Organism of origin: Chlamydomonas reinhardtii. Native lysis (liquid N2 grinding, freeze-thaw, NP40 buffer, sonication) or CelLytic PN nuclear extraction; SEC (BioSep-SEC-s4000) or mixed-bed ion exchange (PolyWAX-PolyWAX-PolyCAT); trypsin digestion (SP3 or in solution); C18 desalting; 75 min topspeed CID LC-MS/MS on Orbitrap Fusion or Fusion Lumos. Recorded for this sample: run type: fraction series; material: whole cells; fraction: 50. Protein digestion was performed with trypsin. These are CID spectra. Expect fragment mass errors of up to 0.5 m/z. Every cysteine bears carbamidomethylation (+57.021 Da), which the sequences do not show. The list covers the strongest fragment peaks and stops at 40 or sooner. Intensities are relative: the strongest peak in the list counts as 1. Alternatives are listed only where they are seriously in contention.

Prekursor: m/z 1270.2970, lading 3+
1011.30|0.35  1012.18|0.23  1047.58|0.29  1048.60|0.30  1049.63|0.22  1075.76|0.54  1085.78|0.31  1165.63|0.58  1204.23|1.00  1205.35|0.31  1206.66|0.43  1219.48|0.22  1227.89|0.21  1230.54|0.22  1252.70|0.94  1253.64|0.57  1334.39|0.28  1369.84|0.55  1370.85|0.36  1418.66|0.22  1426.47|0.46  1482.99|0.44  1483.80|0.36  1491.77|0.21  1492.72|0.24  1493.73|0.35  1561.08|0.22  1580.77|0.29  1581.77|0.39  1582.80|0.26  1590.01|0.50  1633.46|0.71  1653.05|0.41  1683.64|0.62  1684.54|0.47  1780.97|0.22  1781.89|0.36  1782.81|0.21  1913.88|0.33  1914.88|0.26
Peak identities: no ion series assigned
Suggested sequence: no confident match
Measured neutral mass: 3807.869 Da